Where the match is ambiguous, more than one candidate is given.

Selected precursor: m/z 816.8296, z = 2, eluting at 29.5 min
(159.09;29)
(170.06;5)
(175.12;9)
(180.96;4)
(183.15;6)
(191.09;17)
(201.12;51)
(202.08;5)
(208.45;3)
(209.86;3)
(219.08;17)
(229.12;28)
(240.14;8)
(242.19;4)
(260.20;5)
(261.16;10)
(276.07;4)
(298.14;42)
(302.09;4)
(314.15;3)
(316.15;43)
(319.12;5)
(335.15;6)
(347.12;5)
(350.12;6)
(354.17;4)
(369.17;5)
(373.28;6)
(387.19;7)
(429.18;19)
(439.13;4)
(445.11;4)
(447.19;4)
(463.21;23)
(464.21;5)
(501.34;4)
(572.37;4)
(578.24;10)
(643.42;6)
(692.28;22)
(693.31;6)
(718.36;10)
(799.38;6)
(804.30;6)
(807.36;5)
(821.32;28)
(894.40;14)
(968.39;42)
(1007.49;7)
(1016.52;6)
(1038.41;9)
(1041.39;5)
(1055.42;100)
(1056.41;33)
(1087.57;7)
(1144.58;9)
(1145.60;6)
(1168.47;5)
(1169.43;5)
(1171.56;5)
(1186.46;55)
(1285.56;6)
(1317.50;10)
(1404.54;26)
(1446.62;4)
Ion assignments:
175.12: y1
191.09: SM-CO internal
201.12: a2
219.08: SM internal
229.12: b2
298.14: b3-H2O
316.15: b3
335.15: y2
350.12: SMM internal
429.18: b4-H2O
447.19: b4
463.21: y3
578.24: b5
692.28: y5
804.30: y6-NH3
821.32: y6
968.39: y7
1038.41: b9-NH3
1055.42: b9
1168.47: y9-H2O
1169.43: y9-NH3
1186.46: y9
1317.50: y10
1404.54: y11
Interpretation: DISMMSFENDQC[+57.0215]R - very strong
Chemical formula: C64H101N19O25S3
Monoisotopic mass: 1631.6378 Da
Backbone bonds with an ion: 11 of 12
Neutral mass: 1631.645 Da
Probably co-isolated: EKEPIVDNTNYGADEEAAGALLK [z=3] - y2 260.20, y3 373.28, b3 387.19, y7 643.42, y10 1016.52, y11 1087.57

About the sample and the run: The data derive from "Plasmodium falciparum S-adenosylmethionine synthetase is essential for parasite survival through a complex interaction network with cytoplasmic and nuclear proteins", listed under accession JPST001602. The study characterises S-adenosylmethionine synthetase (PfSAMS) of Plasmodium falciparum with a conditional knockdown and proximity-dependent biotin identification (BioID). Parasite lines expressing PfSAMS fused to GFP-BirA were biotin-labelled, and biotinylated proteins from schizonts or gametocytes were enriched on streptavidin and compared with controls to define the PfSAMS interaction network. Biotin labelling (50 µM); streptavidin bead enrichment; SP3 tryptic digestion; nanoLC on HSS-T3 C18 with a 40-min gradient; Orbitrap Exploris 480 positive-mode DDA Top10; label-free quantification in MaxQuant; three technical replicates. Conditions of this sample: organism: Plasmodium falciparum; strain: NF54; extract: streptavidin pull-down of biotinylated proteins; method: nanoLC-MS/MS Orbitrap Exploris 480 DDA positive mode. Digestion: trypsin. Tandem mass spectra were obtained by HCD.